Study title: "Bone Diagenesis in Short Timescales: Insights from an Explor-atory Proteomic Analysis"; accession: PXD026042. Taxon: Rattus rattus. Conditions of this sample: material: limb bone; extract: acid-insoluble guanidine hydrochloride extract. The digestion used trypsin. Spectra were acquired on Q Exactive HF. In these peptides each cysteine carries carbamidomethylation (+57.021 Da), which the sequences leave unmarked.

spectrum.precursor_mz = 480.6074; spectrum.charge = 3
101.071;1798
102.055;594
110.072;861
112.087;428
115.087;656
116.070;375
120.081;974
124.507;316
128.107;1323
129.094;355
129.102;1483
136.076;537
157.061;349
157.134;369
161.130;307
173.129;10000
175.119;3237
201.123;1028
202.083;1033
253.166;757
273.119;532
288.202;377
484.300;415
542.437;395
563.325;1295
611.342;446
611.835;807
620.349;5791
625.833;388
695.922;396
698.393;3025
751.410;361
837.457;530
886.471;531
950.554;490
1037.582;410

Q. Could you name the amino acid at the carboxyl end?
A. Arginine (R)

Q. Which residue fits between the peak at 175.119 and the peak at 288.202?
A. The difference is 113.083, which corresponds to leucine or isoleucine (L/I), residue mass 113.084.

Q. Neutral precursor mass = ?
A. Computed: 1438.800 Da. Method: (m/z − 1.00728) × 3.

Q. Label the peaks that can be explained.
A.
mz,ion
175.119,y1 +R
288.202,y2 +I
698.393,y6
563.325,y10 2+
620.349,y11 2+ +N
201.123,b2 +TV
837.457,y7-NH3
950.554,y8-NH3
611.342,y11-H2O 2+
611.835,y11-NH3 2+
173.129,a2
202.083,internal NS
273.119,internal NSA
101.071,Imm-Q
112.087,Imm-R-NH3

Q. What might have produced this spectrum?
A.
1) TVNSALRPNQAIR | high

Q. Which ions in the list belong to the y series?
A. y1, y2, y6, y10 and y11.

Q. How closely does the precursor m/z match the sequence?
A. By calculation the m/z is 480.6074, which means an error of -0.1 ppm.